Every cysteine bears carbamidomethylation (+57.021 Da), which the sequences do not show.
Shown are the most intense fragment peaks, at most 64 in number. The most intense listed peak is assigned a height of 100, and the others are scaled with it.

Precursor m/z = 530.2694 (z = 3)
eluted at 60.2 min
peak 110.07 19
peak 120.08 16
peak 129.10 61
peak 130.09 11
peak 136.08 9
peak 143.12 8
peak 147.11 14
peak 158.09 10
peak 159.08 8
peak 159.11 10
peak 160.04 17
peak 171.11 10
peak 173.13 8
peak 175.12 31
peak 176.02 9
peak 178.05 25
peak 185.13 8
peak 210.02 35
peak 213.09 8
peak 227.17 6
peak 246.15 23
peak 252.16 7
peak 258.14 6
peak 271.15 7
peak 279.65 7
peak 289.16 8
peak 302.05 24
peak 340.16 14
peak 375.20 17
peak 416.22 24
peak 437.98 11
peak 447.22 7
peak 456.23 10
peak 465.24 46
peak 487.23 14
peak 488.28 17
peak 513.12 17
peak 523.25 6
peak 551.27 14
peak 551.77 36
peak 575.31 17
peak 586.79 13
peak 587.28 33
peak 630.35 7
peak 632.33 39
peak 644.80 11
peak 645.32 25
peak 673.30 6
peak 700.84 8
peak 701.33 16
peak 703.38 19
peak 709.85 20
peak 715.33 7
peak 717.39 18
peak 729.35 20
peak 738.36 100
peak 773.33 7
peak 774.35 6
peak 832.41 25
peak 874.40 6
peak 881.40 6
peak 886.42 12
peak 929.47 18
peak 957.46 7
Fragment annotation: 175.12 is y1 +R | 246.15 is y2 +A | 375.20 is y3 +E | 488.28 is y4 +L | 575.31 is y5 +S | 632.33 is y6 +G | 832.41 is y8 +EA | 645.32 is y12^2 | 709.85 is y13^2 +E | 738.36 is y14^2 +G | 171.11 is b2 +LG | 886.42 is b8 | 957.46 is b9 +A | 158.09 is y1-NH3 | 700.84 is y13-H2O^2 | 701.33 is y13-NH3^2 | 729.35 is y14-H2O^2 | 143.12 is a2 | 929.47 is a9 | 258.14 is internal GSL
Proposed sequence: LGEERATEAGSLEAR (prob. 0.99)
Mods: none
Formula: C64H109N21O26
Calculated mass: 1587.7853 Da
Matched intensity: 40%
Bonds covered: 11 of 14
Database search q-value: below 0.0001

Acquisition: The study's record names Homo sapiens and Mus musculus. The proteins had been digested by trypsin. These spectra were measured on Q Exactive.